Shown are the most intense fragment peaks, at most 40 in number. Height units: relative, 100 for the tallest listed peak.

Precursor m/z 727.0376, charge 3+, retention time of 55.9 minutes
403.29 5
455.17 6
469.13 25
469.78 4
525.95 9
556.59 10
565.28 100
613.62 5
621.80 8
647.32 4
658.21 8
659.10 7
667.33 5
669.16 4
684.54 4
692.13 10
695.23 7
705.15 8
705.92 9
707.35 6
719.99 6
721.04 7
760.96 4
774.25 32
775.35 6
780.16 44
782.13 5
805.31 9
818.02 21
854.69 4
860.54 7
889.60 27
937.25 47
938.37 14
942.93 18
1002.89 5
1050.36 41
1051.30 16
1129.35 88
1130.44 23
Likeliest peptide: (tmt)-ELTSNYIPSYLNNHER
Conf.: very high
Mods: a TMT 6/10/11-plex tag on the N-terminus; Molecular formula: C93[13C]4H148N25[15N]O31; Calculated mass: 2178.0908 Da; Precursor error: +0.1 ppm; Intensity explained: 62%; Bonds covered: 6 of 15; Protein: Adhesion G protein-coupled receptor L3 (Adgrl3, Q80TS3); Protein positions: 1330-1345; Protein's organism: Mus musculus
Marked peaks: y5 669.16; y6 782.13; y9 1129.35; y9 2+ 565.28; y10 2+ 621.80; b5 774.25; b6 937.25; b7 1050.36; b15 2+ 1002.89; y11 3+ or b6 2+ 469.13; y9-NH3 2+ or y9-H2O 2+ 556.59; prec-H2O 3+ 721.04; b5 13C 775.35; b7 13C 1051.30; y9 13C 1130.44

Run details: Organism: Mus musculus. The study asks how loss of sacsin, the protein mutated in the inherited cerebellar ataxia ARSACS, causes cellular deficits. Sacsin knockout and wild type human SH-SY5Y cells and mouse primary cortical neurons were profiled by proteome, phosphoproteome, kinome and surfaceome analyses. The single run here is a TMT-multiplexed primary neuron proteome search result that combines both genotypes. Protein cleavage by trypsin. Which fragmentation method? CID. Low-resolution MS/MS; allow 0.5 m/z on fragment masses.